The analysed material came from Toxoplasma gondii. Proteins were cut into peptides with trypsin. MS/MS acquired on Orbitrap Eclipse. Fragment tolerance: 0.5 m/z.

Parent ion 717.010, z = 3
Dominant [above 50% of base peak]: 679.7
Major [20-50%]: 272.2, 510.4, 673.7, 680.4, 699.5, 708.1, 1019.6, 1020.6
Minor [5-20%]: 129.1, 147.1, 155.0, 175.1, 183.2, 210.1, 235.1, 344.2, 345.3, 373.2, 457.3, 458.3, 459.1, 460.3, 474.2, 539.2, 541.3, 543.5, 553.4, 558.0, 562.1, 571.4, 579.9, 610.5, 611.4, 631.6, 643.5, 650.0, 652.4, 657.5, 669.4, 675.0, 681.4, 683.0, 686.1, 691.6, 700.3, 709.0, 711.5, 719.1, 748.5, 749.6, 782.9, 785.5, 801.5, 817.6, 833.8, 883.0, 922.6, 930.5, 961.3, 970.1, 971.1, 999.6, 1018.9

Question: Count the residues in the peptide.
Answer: 20 amino acid residues.

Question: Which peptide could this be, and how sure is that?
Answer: LPGSETSEESLPHQQGAEPR
Posterior probability: 0.99
Next best: none

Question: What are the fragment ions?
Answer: 175.1 -> y1, 272.2 -> y2, 657.5 -> y6, 785.5 -> y7, 922.6 -> y8, 1019.6 -> y9, 510.4 -> y9²⁺, 610.5 -> y11²⁺, 675.0 -> y12²⁺, 782.9 -> y14²⁺, 833.8 -> y15²⁺, 970.1 -> y18²⁺, 1018.9 -> y19²⁺, 679.7 -> y19³⁺, 801.5 -> b8, 930.5 -> b9, 683.0 -> b13²⁺, 999.6 -> b10-H2O, 183.2 -> a2, 1020.6 -> y9 isotope